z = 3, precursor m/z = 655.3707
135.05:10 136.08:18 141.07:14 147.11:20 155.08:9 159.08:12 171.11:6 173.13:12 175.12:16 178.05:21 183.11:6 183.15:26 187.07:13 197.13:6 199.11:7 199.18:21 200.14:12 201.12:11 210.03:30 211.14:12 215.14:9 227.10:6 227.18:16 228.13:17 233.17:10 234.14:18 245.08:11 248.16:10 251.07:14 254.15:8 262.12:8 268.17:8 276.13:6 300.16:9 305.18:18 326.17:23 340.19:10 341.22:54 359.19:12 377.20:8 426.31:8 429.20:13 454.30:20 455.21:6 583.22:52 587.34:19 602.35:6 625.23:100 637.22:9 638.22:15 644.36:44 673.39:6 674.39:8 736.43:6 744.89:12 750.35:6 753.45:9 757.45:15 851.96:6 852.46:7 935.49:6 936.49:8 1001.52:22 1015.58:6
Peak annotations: 147.11 y1 | 199.18 a2 | 227.18 b2 | 248.16 y2 | 268.17 LGP internal | 300.16 IGE internal | 326.17 PID internal | 340.19 EPI internal | 341.22 b3 | 359.19 y3-H2O | 377.20 y3 | 426.31 a4 | 454.30 b4 | 455.21 EPID internal | 587.34 y5 | 644.36 y6 | 736.43 b7-NH3 | 753.45 b7 | 757.45 y7 | 1001.52 y9
Peptide call: IINIIGEPIDELGPIETK
Conf.: near certain
Also possible: n/a
Modified residues: none; Calculated mass: 1963.0878 Da; Backbone bonds with an ion: 11 of 17; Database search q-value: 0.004; Observed mass: 1963.090 Da

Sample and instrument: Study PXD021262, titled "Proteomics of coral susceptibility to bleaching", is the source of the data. Conditions of this sample: organism: Montipora capitata; material: coral tissue and skeletal matrix. Peptides were produced with trypsin as the protease. These are HCD spectra acquired on Q Exactive.